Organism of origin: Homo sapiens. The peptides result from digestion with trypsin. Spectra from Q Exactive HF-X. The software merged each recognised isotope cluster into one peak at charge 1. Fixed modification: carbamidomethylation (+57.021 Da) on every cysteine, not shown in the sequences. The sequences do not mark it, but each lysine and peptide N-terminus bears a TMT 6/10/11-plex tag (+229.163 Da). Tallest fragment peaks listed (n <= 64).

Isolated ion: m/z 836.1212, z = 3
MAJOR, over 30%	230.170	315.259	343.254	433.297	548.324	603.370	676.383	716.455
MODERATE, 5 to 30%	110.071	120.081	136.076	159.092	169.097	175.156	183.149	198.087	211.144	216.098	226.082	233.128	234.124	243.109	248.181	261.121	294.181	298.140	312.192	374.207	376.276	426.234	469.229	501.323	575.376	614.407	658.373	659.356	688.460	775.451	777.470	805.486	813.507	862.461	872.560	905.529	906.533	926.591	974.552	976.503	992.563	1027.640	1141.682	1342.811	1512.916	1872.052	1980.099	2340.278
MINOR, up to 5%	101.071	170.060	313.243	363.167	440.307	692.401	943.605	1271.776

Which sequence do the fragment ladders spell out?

A precursor at m/z 836.1212 with charge 3+ means a neutral mass of 2505.342 Da.

y ladder (C-terminus first), start = water + proton (19.018):
y1 376.276: +357.258 = K(+229.16)
y2 433.297: +57.021 = G
y3 548.324: +115.027 = D
y4 676.383: +128.059 = Q
y5 862.461: +186.078 = W
y6 976.503: +114.042 = N
Spacing between the final y ion and MH+: 1529.85 = a gap that this step does not resolve

b series, reading in from the N-terminus, initial value a proton (1.007):
b1 343.254: +342.247 = L/I with the terminal +229.16
b2 440.307: +97.053 = P
b3 603.370: +163.063 = Y
b4 716.455: +113.085 = L/I
b5 813.507: +97.052 = P
b6 926.591: +113.084 = L/I
b7 1027.640: +101.049 = T
b8 1141.682: +114.042 = N

Between the cleavages of b 1141.682 and y 976.503, by the precursor mass: 389.17 = a gap that this step does not resolve

Reading, N- to C-terminus: LPYLPLTN{389.17}NWQDGK (unresolved stretches are given as masses). Any L could be I.

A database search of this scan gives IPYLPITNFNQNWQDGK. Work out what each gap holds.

389.17: FNQ, 389.170 by calculation
The peptide's calculated mass is 2505.342 Da.

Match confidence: 99%
Labelled peaks:
* 230.170 = intact tag
* 433.297 = y2
* 716.455 = b4
* 343.254 = b1
* 548.324 = y3
* 676.383 = y4
* 603.370 = b3
* 315.259 = a1
* 136.076 = imm Y
* 120.081 = imm F
* 261.121 = internal PY
* 183.149 = internal LP-CO
* 376.276 = y1
* 659.356 = y4-NH3
* 294.181 = internal PIT-H2O
* 159.092 = imm W
* 211.144 = internal LP
* 862.461 = y5
* 688.460 = a4
* 926.591 = b6
* 216.098 = internal TN
* 813.507 = b5
* 976.503 = y6
* 658.373 = y4-H2O
* 312.192 = internal PIT
* 243.109 = internal NQ
* 426.234 = internal PITN
* 374.207 = internal PYL
* 233.128 = internal PY-CO
* 1027.640 = b7
* 575.376 = a3
* 1141.682 = b8
* 198.087 = internal TN-H2O
* 363.167 = internal TNF
* 440.307 = b2
* 101.071 = imm Q